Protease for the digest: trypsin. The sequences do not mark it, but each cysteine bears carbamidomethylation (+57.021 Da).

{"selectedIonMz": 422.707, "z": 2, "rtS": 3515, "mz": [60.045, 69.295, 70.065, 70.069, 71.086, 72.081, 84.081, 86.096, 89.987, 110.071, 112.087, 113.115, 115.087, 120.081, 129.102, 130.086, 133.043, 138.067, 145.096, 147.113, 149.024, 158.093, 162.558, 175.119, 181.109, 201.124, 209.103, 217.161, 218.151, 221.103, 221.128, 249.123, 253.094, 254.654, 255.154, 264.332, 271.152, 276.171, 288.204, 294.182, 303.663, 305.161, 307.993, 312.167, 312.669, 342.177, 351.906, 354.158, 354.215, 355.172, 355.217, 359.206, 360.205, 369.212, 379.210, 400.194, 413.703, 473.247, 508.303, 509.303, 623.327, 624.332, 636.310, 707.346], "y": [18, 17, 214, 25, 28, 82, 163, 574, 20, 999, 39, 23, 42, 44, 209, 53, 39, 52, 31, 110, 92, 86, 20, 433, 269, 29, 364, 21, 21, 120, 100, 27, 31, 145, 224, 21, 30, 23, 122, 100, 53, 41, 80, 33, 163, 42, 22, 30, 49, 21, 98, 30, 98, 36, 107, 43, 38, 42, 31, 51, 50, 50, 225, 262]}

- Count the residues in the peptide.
  7 amino acid residues.

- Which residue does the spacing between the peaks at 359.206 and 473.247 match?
  Observed 114.041, residue mass 114.043, matched to asparagine (N).

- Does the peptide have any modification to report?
  No, none to report.

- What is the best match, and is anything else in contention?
  1. HAYNPSR - 98%

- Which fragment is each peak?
  175.119 = y1; 359.206 = y3; 473.247 = y4; 636.310 = y5; 707.346 = y6; 209.103 = b2; 158.093 = y1-NH3; 342.177 = y3-NH3; 354.158 = b3-H2O; 181.109 = a2; 413.703 = p-H2O 2+; 60.045 = immonium S; 70.065 = immonium P; 110.071 = immonium H; 112.087 = immonium R-NH3

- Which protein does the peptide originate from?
  phosphoglycolate phosphatase (AA973_05445, A0A1A9H9D9, Helicobacter pylori), residues 159 to 165.

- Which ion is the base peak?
  The annotation at m/z 110.071 is immonium H, which stands for the immonium ion of histidine.

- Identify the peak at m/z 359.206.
  That peak, m/z 359.206, is y3: the last 3 residues (PSR), charge 1+.

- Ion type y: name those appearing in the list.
  y1, y3, y4, y5 and y6.